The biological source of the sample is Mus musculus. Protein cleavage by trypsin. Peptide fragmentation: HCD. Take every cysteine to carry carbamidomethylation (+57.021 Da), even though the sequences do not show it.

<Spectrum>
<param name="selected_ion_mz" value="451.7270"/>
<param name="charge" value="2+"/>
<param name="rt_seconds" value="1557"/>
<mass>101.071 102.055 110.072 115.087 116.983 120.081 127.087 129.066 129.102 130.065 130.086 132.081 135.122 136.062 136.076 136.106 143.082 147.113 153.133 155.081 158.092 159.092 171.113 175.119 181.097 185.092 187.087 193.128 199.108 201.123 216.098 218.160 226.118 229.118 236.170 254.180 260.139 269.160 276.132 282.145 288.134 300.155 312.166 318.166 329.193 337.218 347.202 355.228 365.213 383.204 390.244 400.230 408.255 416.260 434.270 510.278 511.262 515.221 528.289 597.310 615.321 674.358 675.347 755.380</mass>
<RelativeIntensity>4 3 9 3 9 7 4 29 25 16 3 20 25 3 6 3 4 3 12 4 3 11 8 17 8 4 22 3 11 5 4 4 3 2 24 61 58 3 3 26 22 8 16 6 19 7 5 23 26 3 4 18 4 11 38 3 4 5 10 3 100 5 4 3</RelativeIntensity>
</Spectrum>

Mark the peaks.
101.07 [imm Q]; 158.09 [y1-NH3]; 159.09 [imm W]; 175.12 [y1]; 226.12 [int. APG]; 260.14 [a2]; 288.13 [b2]; 312.17 [y3-NH3]; 329.19 [y3]; 383.20 [y4-NH3]; 400.23 [y4]; 511.26 [y5-NH3]; 528.29 [y5]; 597.31 [y6-H2O]; 615.32 [y6]

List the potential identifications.
TWSQAPGR
ID confidence: 99%

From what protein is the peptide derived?
Collagen alpha-1(XII) chain (Col12a1, Q60847), residues 742 to 749.

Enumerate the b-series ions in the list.
b2.

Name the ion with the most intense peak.
The peak at m/z 615.321 is y6: the last 6 residues (SQAPGR), charge 1+.